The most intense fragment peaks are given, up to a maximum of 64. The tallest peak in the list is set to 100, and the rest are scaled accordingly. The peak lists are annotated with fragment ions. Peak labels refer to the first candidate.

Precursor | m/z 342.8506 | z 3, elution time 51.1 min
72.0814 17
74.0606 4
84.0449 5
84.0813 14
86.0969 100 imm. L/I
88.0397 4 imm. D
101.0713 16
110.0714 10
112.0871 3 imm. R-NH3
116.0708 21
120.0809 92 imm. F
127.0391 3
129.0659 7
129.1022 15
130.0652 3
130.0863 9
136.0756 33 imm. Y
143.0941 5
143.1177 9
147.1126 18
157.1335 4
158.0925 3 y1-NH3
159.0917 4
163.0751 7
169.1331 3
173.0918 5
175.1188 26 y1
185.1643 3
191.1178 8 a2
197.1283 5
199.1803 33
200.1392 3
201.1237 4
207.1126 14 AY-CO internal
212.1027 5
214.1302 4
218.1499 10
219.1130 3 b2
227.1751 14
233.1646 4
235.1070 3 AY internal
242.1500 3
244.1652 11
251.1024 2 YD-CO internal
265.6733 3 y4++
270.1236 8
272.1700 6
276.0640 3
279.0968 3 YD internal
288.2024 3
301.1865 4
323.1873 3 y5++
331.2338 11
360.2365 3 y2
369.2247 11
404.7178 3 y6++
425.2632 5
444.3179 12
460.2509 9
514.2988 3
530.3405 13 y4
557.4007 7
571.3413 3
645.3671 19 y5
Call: FAYDGLK[+57.0215]R
Estimated probability: 0.75
Other contenders: none

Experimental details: Biological source: Mus musculus. Sample details: genotype: wild type. Proteolytic enzyme: trypsin. MS instrument: Q Exactive Plus | fragmentation: HCD.